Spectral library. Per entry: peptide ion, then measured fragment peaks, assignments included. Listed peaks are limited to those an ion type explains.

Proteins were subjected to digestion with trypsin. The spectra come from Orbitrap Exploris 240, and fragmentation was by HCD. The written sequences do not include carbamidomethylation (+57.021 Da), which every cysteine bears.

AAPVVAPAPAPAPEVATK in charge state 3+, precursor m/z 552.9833
1. 201.123  128 (y4-NH3^2)
2. 240.133  117 (b3)
3. 268.165  112 (internal APV)
4. 296.197  170 (internal PVV)
5. 322.685  161 (y6^2)
6. 326.170  130 (internal PEV)
7. 337.187  152 (internal APAP)
8. 339.197  140 (b4)
9. 367.233  371 (internal APVV)
10. 397.208  236 (internal APEV)
11. 406.728  353 (y8^2)
12. 418.261  119 (y4)
13. 438.271  124 (b5)
14. 509.314  150 (b6)
15. 644.364  825 (y6)
16. 677.394  99 (b8)
17. 715.397  167 (y7)
18. 812.452  999 (y8)
19. 883.480  119 (y9)
20. 980.544  169 (y10)
How sure: 0.99

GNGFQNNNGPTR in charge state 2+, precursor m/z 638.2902
1. 172.072  204 (b2)
2. 175.119  258 (y1)
3. 212.068  141 (b3-NH3)
4. 229.093  295 (b3)
5. 373.222  186 (y3)
6. 378.176  123 (y7-NH3^2)
7. 430.246  404 (y4)
8. 441.712  97 (y8-H2O^2)
9. 527.255  94 (y5-NH3)
10. 544.284  293 (y5)
11. 658.326  355 (y6)
12. 755.339  166 (y7-NH3)
13. 772.369  999 (y7)
14. 883.404  349 (y8-NH3)
15. 900.426  866 (y8)
16. 1047.500  144 (y9)
17. 1104.525  184 (y10)
How sure: 0.90